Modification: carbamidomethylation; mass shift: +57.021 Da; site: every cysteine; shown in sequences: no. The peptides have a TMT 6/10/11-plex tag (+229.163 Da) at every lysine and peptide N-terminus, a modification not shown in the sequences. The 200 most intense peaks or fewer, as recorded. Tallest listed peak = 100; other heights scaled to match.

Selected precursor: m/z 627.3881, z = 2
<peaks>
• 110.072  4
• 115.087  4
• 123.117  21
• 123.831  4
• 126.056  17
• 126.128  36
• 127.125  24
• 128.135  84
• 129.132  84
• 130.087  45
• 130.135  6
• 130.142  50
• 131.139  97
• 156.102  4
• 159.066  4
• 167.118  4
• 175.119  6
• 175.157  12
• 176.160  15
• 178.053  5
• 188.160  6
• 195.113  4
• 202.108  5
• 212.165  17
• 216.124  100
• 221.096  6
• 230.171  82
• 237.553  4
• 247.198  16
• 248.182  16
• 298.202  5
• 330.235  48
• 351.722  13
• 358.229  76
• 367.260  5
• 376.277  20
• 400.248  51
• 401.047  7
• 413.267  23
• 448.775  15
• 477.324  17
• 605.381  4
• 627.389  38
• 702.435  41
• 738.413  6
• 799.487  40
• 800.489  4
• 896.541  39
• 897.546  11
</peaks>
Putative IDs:
  QPPPQTK [0.99]
Chemical formula: C51[13C]8H98N12[15N]2O15; Calculated mass: 1252.7545 Da; Precursor error: +5.7 ppm; Explained intensity: 71%; Bond coverage: 6 of 6; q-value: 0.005; From protein: Hydroperoxide isomerase ALOXE3 (Aloxe3, Q9WV07); Residues: 611-617; Species: Mus musculus
Fragment ions:
376.277 y1
477.324 y2
605.381 y3
702.435 y4
351.722 y4(2+)
799.487 y5
400.248 y5(2+)
896.541 y6
448.775 y6(2+)
358.229 b1
330.235 a1
627.389 prec(2+)
167.118 int. PP-28
195.113 int. PP
230.171 tag ion
126.128 reporter ion
127.125 reporter ion
128.135 reporter ion
129.132 reporter ion
130.135 reporter ion
130.142 reporter ion
131.139 reporter ion
800.489 y5 isotope
897.546 y6 isotope

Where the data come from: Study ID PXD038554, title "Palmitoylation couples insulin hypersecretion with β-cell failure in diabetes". The analysed material came from Mus musculus. Sample details: material: pancreatic islets; extract: acyl-RAC palmitoylated protein enrichment. The peptides come from proteins digested with trypsin. Acquisition instrument: Q Exactive HF.